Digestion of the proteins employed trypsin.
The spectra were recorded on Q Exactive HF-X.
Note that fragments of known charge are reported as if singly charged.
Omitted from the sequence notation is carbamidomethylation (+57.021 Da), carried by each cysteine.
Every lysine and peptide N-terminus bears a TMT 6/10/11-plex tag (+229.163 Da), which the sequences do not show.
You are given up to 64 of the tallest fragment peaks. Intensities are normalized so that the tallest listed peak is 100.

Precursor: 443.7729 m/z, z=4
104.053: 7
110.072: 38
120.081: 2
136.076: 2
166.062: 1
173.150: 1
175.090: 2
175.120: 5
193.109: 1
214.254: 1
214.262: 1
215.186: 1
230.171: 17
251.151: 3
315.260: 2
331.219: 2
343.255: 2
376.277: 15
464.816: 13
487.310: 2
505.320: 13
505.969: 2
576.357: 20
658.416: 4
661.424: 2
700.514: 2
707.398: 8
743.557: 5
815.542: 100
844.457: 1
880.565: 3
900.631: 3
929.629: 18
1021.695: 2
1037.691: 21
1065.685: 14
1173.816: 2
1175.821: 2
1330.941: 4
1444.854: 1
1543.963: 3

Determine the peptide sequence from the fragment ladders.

Precursor at m/z 443.7729 and 4+, hence neutral mass 1771.062 Da.

Start at 19.018 (water plus a proton) and follow the y series from the C-terminus:
y1 376.277: +357.259 = K(+229.16)
y2 505.320: +129.043 = E
y3 576.357: +71.037 = A
y4 707.398: +131.041 = M
y5 844.457: +137.059 = H
Gap between the last y ion and the whole peptide (MH+): 927.61 = a gap, left open

b ladder, starting at 1.007 for a proton, read from the N-terminus:
b1 343.255: +342.248 = L/I with the terminal +229.16
b2 700.514: +357.259 = K(+229.16)
b3 815.542: +115.028 = D
b5 1065.685: +250.143 = a gap (could be H + L/I, in either order)

b 815.542 plus y 844.457 differs from the neutral mass plus two protons by 113.08 = L/I

Peptide: IKDLHMAEK | calculated mass: 1771.063 Da. Caveat: nothing in these steps tells L from I.

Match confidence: 0.99
What each peak is: 815.542 b(3), 110.072 H immonium, 1037.691 a(5), 576.357 y(3), 230.171 tag ion, 376.277 y(1), 1065.685 b(5), 505.320 y(2), 464.816 b(4) 2+, 707.398 y(4), 104.053 M immonium, 251.151 LH internal, 343.255 b(1), 487.310 y(2)-H2O, 700.514 b(2), 315.260 a(1), 844.457 y(5)